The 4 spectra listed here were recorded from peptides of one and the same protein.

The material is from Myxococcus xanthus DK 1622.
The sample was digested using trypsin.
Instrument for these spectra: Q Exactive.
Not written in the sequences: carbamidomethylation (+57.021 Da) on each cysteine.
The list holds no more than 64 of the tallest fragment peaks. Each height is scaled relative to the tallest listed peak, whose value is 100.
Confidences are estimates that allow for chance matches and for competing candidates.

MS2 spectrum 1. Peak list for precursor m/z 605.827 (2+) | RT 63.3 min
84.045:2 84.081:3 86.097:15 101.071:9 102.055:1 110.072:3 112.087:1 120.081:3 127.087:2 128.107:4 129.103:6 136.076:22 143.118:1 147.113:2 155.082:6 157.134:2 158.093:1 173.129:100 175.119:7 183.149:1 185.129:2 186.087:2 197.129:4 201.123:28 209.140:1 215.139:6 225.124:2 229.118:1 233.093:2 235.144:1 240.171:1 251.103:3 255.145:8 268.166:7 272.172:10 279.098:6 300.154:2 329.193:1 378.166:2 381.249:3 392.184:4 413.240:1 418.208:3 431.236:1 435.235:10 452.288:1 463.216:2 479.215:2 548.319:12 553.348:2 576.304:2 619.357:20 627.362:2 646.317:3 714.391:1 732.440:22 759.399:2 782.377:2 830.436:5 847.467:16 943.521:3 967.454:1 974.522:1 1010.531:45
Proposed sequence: TVYDLALYPR (secure, 99%)
Peak assignments:
| m/z | ion |
|---|---|
| 173.13 | a2+ |
| 1010.53 | y8+ |
| 201.12 | b2+ |
| 136.08 | imm. Y |
| 732.44 | y6+ |
| 619.36 | y5+ |
| 847.47 | y7+ |
| 86.10 | imm. L/I |
| 548.32 | y4+ |
| 272.17 | y2+ |
| 435.24 | y3+ |
| 255.15 | y2-NH3+ |
| 175.12 | y1+ |
| 279.10 | internal YD |
| 830.44 | y7-NH3+ |
| 392.18 | internal YDL |
| 418.21 | y3-NH3+ |
| 251.10 | internal YD-CO |
| 463.22 | internal YDLA |
| 300.15 | internal DLA |
| 185.13 | internal LA |
| 479.22 | b4+ |
| 378.17 | internal VYD |
| 157.13 | internal LA-CO |
| 112.09 | imm. R-NH3 |
| 229.12 | internal DL |
| 413.24 | internal DLAL |
| 158.09 | y1-NH3+ |

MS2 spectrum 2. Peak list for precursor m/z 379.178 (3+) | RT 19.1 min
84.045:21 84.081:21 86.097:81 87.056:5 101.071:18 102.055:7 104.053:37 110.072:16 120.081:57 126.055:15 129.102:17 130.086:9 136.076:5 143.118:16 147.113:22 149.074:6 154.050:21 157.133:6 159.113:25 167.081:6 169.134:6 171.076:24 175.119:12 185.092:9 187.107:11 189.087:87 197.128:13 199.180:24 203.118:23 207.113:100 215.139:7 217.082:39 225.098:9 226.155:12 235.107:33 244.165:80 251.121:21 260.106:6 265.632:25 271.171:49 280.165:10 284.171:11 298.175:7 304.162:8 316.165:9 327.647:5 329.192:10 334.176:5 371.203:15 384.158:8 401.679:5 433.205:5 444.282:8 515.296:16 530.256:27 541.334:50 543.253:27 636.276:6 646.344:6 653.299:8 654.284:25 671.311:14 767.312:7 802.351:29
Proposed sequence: VSFMQGDSHK (secure, 99%)
Peak assignments:
| m/z | ion |
|---|---|
| 120.08 | imm. F |
| 104.05 | imm. M |
| 235.11 | y4-NH3++ |
| 802.35 | y7+ |
| 543.25 | y5+ |
| 654.28 | y6-NH3+ |
| 159.11 | a2+ |
| 147.11 | y1+ |
| 84.05 | imm. Q-NH3 |
| 84.08 | imm. K-NH3 |
| 101.07 | imm. Q |
| 129.10 | y1-H2O+ |
| 110.07 | imm. H |
| 371.20 | y3+ |
| 671.31 | y6+ |
| 187.11 | b2+ |
| 284.17 | y2+ |
| 130.09 | y1-NH3+ |
| 316.17 | b3-H2O+ |
| 653.30 | y6-H2O+ |
| 327.65 | y6-NH3++ |
| 334.18 | b3+ |
| 401.68 | y7++ |

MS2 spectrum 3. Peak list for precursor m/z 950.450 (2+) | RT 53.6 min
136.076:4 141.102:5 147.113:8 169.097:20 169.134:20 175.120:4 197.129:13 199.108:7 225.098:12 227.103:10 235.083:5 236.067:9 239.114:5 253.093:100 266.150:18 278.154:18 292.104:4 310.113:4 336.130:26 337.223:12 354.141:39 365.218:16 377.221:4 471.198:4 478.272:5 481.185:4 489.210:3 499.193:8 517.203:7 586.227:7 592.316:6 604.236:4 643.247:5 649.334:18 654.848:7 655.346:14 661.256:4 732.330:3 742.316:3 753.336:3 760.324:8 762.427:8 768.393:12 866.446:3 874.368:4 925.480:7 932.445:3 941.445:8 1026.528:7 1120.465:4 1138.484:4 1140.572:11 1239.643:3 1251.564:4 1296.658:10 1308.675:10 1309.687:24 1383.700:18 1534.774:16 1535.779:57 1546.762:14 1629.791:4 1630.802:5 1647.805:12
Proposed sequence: DHTYSGVNTYLGNTVMK (secure, 99%)
Peak assignments:
| m/z | ion |
|---|---|
| 253.09 | b2+ |
| 354.14 | b3+ |
| 336.13 | b3-H2O+ |
| 649.33 | y6+ |
| 278.15 | y2+ |
| 1383.70 | y13+ |
| 1546.76 | y14+ |
| 225.10 | a2+ |
| 1647.81 | y15+ |
| 1140.57 | y10+ |
| 1296.66 | y12+ |
| 147.11 | y1+ |
| 499.19 | b4-H2O+ |
| 760.32 | b7+ |
| 941.45 | prec-H2O++ |
| 517.20 | b4+ |
| 925.48 | y8+ |
| 586.23 | b5-H2O+ |
| 1026.53 | y9+ |
| 592.32 | y5+ |
| 478.27 | y4+ |
| 643.25 | b6-H2O+ |
| 239.11 | internal HT |
| 235.08 | b2-H2O+ |
| 1630.80 | y15-H2O+ isotope |
| 136.08 | imm. Y |
| 604.24 | b5+ |
| 1251.56 | b11+ |
| 661.26 | b6+ |
| 874.37 | b8+ |
| 1138.48 | b10+ |
| 1120.47 | b10-H2O+ |
| 377.22 | y3+ |
| 1629.79 | y15-H2O+ |
| 732.33 | a7+ |
| 1239.64 | y11+ |
| 489.21 | a4+ |
| 753.34 | b14-H2O++ |
| 742.32 | b7-H2O+ |

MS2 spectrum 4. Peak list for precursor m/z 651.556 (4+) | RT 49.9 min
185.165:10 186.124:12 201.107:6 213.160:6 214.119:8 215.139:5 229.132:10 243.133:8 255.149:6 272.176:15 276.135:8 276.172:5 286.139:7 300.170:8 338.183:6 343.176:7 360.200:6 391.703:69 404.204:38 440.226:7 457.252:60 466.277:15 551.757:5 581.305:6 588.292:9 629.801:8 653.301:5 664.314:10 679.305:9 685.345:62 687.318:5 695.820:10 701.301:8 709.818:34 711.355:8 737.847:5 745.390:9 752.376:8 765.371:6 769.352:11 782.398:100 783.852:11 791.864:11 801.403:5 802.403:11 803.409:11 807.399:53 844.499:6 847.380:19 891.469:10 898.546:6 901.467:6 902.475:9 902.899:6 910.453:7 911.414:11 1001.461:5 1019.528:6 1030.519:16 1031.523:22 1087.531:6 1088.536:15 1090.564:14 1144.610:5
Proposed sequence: WLESHGPGHTVGCFQQPPMPGGAR (secure, 99%)
Peak assignments:
| m/z | ion |
|---|---|
| 782.40 | y8+ |
| 391.70 | y8++ |
| 685.35 | y7+ |
| 457.25 | y5+ |
| 709.82 | b13++ |
| 847.38 | b15++ |
| 272.18 | a2+ |
| 911.41 | b16++ |
| 229.13 | y5++ |
| 588.29 | y6+ |
| 243.13 | internal LE |
| 300.17 | b2+ |
| 629.80 | b12++ |
| 276.14 | internal FQ |
| 343.18 | y7++ |
| 440.23 | y5-NH3+ |
| 910.45 | y9+ |
| 286.14 | y6-NH3++ |
| 902.90 | b16-NH3++ |
| 360.20 | y4+ |
| 765.37 | y8-NH3+ |
| 338.18 | internal HTV |
| 1001.46 | b9+ |
| 215.14 | internal LE-CO |
| 653.30 | b5+ |
| 551.76 | b10++ |

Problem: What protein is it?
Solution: Cephalosporin hydroxylase family protein (MXAN_4410, Q1D442).

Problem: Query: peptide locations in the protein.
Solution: WLESHGPGHTVGCFQQPPMPGGAR (16-39), DHTYSGVNTYLGNTVMK (54-70), TVYDLALYPR (149-158), VSFMQGDSHK (210-219).

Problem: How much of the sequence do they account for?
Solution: 19% of the sequence (61 out of 320 residues).